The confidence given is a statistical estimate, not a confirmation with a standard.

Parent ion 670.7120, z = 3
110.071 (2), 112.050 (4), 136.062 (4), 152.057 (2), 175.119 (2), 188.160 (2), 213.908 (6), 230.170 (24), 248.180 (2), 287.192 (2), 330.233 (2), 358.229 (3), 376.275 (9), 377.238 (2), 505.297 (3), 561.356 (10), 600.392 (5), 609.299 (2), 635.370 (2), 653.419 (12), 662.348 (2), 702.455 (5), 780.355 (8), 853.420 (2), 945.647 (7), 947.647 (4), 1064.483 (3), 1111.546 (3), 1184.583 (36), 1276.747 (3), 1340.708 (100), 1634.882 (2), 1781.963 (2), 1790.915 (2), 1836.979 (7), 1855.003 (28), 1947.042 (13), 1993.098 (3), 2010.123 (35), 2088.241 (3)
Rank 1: [TMT6plex]-FQNNSEDNVK[TMT6plex]K[TMT6plex]
Reliability: 90%
PTMs: a TMT 6/10/11-plex tag on the N-terminus, a TMT 6/10/11-plex tag on K10 and a TMT 6/10/11-plex tag on K11; Calculated monoisotopic mass: 2009.1150 Da; Mass error: -0.4 ppm; Explained intensity: 21%; Bonds covered: 4 of 10; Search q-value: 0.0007; Protein match: GRIP and coiled-coil domain-containing protein 2 (GCC2, Q8IWJ2); Protein's organism: Homo sapiens; Measured neutral mass: 2009.114 Da
Peak assignments:
230.170 tag ion
376.275 y1
377.238 b1
505.297 b2
1064.483 b7
2010.123 p

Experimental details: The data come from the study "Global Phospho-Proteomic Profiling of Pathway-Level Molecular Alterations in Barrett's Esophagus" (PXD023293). Species sampled: Homo sapiens. Sample details: material: esophageal biopsy; multiplexed: Barrett's esophagus, paired adjacent normal and non-Barrett's control biopsies. Protease for the digest: trypsin. MS/MS acquired on Q Exactive HF-X. Fragment m/z values are singly charged equivalents where a charge could be assigned, and as recorded otherwise.